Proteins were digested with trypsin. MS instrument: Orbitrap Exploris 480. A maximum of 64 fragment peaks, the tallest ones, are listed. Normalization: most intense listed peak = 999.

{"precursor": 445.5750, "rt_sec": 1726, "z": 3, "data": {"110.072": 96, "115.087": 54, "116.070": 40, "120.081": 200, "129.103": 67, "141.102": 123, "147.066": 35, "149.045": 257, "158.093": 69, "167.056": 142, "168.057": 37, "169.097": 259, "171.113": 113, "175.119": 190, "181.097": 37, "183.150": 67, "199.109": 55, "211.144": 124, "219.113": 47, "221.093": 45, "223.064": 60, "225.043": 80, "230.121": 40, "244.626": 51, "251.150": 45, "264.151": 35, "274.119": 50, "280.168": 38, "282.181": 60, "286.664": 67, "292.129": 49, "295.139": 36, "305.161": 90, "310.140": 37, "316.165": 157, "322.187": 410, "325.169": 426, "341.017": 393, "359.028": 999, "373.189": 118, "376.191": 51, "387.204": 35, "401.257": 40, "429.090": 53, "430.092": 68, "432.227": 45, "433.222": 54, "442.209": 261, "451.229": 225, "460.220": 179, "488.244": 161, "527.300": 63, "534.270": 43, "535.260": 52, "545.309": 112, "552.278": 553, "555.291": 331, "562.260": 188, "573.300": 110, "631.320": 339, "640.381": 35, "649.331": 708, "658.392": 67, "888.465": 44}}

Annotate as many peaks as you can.
120.081 = imm. F, 141.102 = PA-CO internal, 158.093 = y1-NH3, 169.097 = PA internal, 171.113 = PT-CO internal, 175.119 = y1, 181.097 = PT-H2O internal, 183.150 = a2, 199.109 = PT internal, 211.144 = b2, 219.113 = AF internal, 274.119 = FGS-H2O internal, 282.181 = b3, 292.129 = FGS internal, 305.161 = y2-NH3, 316.165 = y5-H2O^2, 322.187 = y2, 325.169 = y5^2, 373.189 = PAFG internal, 433.222 = y3-H2O, 451.229 = y3, 460.220 = PAFGS internal, 534.270 = y4-H2O, 545.309 = a6, 552.278 = y4, 555.291 = b6-H2O, 573.300 = b6, 631.320 = y5-H2O, 649.331 = y5, 888.465 = y8-H2O

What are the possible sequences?
IPAFGSIPTEFR
Chance of being right: 0.99